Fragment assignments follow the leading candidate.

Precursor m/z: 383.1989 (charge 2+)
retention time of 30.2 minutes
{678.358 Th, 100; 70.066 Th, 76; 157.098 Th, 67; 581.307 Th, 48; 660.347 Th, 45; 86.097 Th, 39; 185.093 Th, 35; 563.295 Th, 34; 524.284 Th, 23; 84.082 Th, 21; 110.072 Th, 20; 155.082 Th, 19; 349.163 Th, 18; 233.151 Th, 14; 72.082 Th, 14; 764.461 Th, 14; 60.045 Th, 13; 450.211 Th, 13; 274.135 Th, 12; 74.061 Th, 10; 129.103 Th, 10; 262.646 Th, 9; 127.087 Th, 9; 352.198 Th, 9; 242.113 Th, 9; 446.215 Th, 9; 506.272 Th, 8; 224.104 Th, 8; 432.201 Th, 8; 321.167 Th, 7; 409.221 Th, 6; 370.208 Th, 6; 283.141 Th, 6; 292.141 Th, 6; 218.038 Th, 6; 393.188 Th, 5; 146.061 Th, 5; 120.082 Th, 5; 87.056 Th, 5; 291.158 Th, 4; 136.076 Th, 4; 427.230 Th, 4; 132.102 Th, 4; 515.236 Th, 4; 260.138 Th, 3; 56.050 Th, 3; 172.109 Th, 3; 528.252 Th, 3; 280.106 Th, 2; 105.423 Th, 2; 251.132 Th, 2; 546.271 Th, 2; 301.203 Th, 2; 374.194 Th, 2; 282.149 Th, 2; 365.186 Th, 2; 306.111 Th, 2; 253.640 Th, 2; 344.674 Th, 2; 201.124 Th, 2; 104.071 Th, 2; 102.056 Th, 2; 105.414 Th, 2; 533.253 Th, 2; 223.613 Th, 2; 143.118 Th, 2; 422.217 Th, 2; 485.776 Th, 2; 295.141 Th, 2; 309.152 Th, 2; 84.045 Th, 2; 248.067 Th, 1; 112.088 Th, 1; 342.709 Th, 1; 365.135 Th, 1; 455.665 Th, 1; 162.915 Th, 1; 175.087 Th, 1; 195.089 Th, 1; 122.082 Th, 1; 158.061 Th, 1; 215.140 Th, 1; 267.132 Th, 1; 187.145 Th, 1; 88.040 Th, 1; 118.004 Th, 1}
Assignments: {"60.05": "a1", "70.07": "immonium P", "74.06": "immonium T", "86.10": "immonium L/I", "110.07": "immonium H", "127.09": "int. PG-CO", "132.10": "y1", "155.08": "int. PG", "157.10": "a2", "185.09": "b2", "195.09": "int. GH", "215.14": "y2-H2O", "224.10": "b3-H2O", "233.15": "y2", "242.11": "b3", "253.64": "y5-H2O 2+", "262.65": "y5 2+", "267.13": "b6 2+", "282.15": "y6-H2O 2+", "291.16": "y6 2+", "292.14": "int. PGH", "349.16": "int. GPGH", "352.20": "y3-H2O", "370.21": "y3", "374.19": "prec-H2O 2+", "393.19": "int. PGHT", "409.22": "y4-H2O", "427.23": "y4", "446.22": "int. PGPGH", "506.27": "y5-H2O", "515.24": "b6-H2O", "524.28": "y5", "533.25": "b6", "563.30": "y6-H2O", "581.31": "y6", "660.35": "y7-H2O", "678.36": "y7"}
Candidate peptides:
#1 SPGPGHTL | firm
Modified residues: none
Chemical formula: C33H52N10O11
Explained intensity: 78%
Bonds covered: 7 of 7
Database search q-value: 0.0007
Source protein: MAP7 domain-containing protein 1 (MAP7D1, Q3KQU3)

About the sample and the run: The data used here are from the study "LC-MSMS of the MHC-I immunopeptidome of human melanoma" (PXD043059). The specimen is from Homo sapiens. Conditions of this sample: extract: MHC class I immunoprecipitated peptides. Enzyme field: none; sample not digested. The mass spectrometer used for acquisition was orbitrap.